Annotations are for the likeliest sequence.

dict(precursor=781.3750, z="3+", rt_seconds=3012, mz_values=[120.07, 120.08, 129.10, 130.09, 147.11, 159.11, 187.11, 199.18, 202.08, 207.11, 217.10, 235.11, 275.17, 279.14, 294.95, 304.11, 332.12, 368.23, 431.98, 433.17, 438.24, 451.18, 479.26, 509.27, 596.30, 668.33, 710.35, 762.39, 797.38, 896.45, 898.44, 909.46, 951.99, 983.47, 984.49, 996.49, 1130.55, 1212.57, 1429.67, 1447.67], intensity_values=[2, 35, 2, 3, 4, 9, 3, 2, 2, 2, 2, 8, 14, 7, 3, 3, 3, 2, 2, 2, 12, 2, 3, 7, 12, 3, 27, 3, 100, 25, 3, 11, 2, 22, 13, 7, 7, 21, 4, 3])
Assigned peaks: {"immonium F": 120.08, "y1-H2O": 129.10, "y1-NH3": 130.09, "y1": 147.11, "internal-SV-CO": 159.11, "internal-SV": 187.11, "a2": 199.18, "internal-SN": 202.08, "internal-FS-CO": 207.11, "internal-FS-H2O": 217.10, "internal-FS": 235.11, "y3": 275.17, "internal-STD": 304.11, "y4": 438.24, "internal-FSTD": 451.18, "b4": 479.26, "y5": 509.27, "y6": 596.30, "y7": 710.35, "b6": 762.39, "y8": 797.38, "y9": 896.45, "b7": 909.46, "y10": 983.47, "b8": 996.49, "y11": 1130.55, "b10": 1212.57}
Candidate peptides: {"ILDHPWFSTDFSVSNSAYGAK": "99%"}
Calculated monoisotopic mass: 2341.1015 Da
Precursor error: +0.7 ppm
Matched intensity: 88%
Organism: Homo sapiens
Neutral mass: 2341.103 Da
Stretches of unproven order: I1-H4, P5-W6, T9-D10, G19-A20

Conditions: Species: Homo sapiens. Dissociation method: HCD.